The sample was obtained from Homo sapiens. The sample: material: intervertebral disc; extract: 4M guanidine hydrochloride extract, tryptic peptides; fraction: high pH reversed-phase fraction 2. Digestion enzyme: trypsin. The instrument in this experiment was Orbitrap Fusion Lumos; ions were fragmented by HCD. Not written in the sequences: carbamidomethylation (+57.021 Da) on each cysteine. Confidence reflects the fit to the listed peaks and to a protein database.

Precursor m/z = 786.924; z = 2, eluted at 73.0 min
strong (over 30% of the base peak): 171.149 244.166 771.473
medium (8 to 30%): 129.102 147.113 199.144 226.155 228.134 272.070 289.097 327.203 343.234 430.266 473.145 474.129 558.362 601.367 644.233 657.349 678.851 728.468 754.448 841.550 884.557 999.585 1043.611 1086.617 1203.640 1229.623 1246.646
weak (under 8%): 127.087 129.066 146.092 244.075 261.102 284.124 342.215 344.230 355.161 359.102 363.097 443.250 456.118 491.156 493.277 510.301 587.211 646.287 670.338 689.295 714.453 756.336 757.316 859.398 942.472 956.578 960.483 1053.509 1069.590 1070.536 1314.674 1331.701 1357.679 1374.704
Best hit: VVQCSDLGLK[+43.0058]SVPK
Confidence in the match: 90%
PTMs: carbamylation on K10
Formula: C67H117N19O22S
Calculated monoisotopic mass: 1571.8341 Da
Backbone bonds with an ion: 12 of 13
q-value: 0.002
Protein match: Biglycan (BGN, P21810)
Neutral mass: 1571.833 Da
Order not shown by the fragments: none
Identified fragments:
129.102: y1-H2O
147.113: y1
171.149: a2
199.144: b2
226.155: y2-H2O
228.134: internal VQ
244.166: y2
261.102: internal QC-CO
289.097: internal QC
327.203: b3
342.215: internal GLK[+43.0058]
343.234: y3
363.097: internal CSD
430.266: y4
491.156: internal QCSD
601.367: y5
678.851: y12-H2O^2+
689.295: b6
714.453: y6
754.448: y7-NH3
771.473: y7
859.398: b8
884.557: y8
999.585: y9
1069.590: y10-NH3
1086.617: y10
1229.623: y11-NH3
1246.646: y11
1357.679: y12-NH3
1374.704: y12